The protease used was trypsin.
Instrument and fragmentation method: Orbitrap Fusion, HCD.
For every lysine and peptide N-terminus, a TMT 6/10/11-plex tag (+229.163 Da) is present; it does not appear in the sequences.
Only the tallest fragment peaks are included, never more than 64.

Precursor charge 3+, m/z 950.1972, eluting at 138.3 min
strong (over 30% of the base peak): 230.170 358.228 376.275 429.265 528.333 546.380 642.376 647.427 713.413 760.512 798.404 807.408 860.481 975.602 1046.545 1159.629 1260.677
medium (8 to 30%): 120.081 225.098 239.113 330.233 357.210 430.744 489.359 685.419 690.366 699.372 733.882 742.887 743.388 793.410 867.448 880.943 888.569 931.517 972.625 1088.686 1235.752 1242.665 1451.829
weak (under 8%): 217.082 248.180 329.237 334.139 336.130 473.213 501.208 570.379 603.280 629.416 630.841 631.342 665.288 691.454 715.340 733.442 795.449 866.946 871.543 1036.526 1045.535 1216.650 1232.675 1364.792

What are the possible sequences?
QAVNAFADLTHSEFLSQLTGLK
Confidence in the match: 90%

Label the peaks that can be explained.
y1 +K: 376.275
y2 +L: 489.359
y3 +G: 546.380
y4 +T: 647.427
y5 +L: 760.512
y6 +Q: 888.569
y7 +S: 975.602
y8 +L: 1088.686
y9 +F: 1235.752
y10 +E: 1364.792
y11 +S: 1451.829
b1 +Q: 358.228
b2 +A: 429.265
b3 +V: 528.333
b4 +N: 642.376
b5 +A: 713.413
b6 +F: 860.481
b7 +A: 931.517
b8 +D: 1046.545
b9 +L: 1159.629
b10 +T: 1260.677
b11^2 +H: 699.372
b12^2 +S: 742.887
b13^2 +E: 807.408
b14^2 +F: 880.943
y4-18: 629.416
y6-17: 871.543
b10-18: 1242.665
b11-18^2: 690.366
b12-18^2: 733.882
b13-18^2: 798.404
a1: 330.233
a5: 685.419
a10: 1232.675
int SE: 217.082
int HS: 225.098
int TH: 239.113
int FAD: 334.139
int HSEF: 501.208
immonium F: 120.081
whole tag: 230.170
b12^2 isotope: 743.388